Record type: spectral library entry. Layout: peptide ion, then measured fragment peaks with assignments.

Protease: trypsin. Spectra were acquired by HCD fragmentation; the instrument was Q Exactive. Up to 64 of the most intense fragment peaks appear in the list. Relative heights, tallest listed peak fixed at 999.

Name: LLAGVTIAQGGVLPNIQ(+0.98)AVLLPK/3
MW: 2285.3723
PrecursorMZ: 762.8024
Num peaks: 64
199.1815 164 a_2
212.1040 260 internal PN
214.1195 36 internal GGV
226.1561 46 y_2-H2O
227.1765 150 b_2
244.1668 349 y_2
297.1928 33
298.2135 34 b_3
325.1884 127 internal LPN
341.2199 57 internal LAGV
357.2513 112 y_3
413.2417 40 internal IQ(+0.98)AV
424.2574 38 internal VLPN
426.3095 68 a_5
438.2733 44 internal LPNI
454.2316 82 internal PNIQ(+0.98)
454.3048 99 b_5
470.3362 68 y_4
491.2927 49
492.7929 30
525.2695 71 internal PNIQ(+0.98)A
526.3315 47
537.3415 57 b_6-H2O
546.8472 32
547.3373 603 y_10 2+
551.3576 58
555.3529 85 b_6
569.4061 52 y_5
603.8795 129 y_11 2+
624.3378 114 internal PNIQ(+0.98)AV
627.3483 37
640.4443 131 y_6
650.4271 84 b_7-H2O
668.4372 85 b_7
720.3983 34
721.4647 42 b_8-H2O
736.4363 30
737.4235 202
739.4808 45 b_8
769.4857 230 y_7
822.5103 36
833.4832 41
849.5255 37 b_9-H2O
850.5078 217 b_9-NH3
854.4738 43
867.5331 67 b_9
882.5714 124 y_8
924.5557 41 b_10
963.5685 99 b_11-H2O
967.5617 62
981.5768 220 b_11
984.5786 68
996.6141 129 y_9
1052.6508 54 a_12
1062.6368 102 b_12-H2O
1076.6449 48 y_10-NH3
1080.6458 182 b_12
1092.6852 75
1093.6671 999 y_10
1175.7198 32 b_13-H2O
1176.7145 36 b_13-NH3
1193.7346 59 b_13
1206.7526 134 y_11
1419.8666 54 y_14
ID confidence: 99%